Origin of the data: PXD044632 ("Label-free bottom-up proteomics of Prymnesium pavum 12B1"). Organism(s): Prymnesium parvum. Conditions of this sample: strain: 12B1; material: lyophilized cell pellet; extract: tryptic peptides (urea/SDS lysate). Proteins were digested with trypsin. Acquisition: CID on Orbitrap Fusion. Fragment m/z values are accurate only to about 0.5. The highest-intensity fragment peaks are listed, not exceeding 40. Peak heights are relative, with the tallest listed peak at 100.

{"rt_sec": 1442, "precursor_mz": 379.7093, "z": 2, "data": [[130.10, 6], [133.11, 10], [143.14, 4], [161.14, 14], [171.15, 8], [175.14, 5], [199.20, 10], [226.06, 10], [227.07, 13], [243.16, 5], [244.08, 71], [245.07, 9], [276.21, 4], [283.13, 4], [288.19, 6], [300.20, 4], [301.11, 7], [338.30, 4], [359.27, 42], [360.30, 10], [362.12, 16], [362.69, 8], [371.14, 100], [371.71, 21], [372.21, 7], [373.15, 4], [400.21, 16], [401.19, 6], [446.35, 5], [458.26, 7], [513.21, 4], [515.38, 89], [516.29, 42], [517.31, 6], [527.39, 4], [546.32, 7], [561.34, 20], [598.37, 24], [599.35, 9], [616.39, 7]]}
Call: DQGVALR [likely, 80%]
Precursor neutral mass: 757.404 Da
Annotation:
371.14 → precursor-H2O++
515.38 → y5
244.08 → b2
359.27 → y3
516.29 → y5 iso1
400.21 → b4
227.07 → b2-NH3
360.30 → y3 iso1
226.06 → b2-H2O
301.11 → b3
458.26 → y4
288.19 → y2
175.14 → y1
283.13 → b3-H2O